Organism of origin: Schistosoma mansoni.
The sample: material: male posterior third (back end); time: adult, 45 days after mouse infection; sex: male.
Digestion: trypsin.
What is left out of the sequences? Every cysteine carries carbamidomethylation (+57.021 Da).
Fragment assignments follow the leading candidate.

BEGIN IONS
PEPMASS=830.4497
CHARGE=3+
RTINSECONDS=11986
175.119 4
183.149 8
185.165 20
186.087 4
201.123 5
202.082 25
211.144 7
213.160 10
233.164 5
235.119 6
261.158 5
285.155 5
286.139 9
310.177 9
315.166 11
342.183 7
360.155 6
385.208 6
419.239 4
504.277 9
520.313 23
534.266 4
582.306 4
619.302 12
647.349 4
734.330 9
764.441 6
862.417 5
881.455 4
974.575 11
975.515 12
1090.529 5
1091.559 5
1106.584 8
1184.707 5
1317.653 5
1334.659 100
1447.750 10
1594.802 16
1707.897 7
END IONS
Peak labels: y_1 175.119 | internal-LP-CO 183.149 | a_2 185.165 | internal-GQ 186.087 | internal-SL 201.123 | internal-LP 211.144 | b_2 213.160 | internal-LF-CO 233.164 | internal-LF 261.158 | internal-GQV 285.155 | internal-IGD 286.139 | internal-PFD 360.155 | b_4 385.208 | y_4 504.277 | y_5 619.302 | y_6 734.330 | y_7 862.417 | y_8 975.515 | y_9 1090.529 | y_11 1334.659 | y_12 1447.750 | y_13 1594.802 | y_14 1707.897
Leading candidate: VIGDLGQVLFLPFDLKDDESLR (99%)
Share of listed intensity explained: 66%
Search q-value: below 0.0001
Precursor neutral mass: 2488.327 Da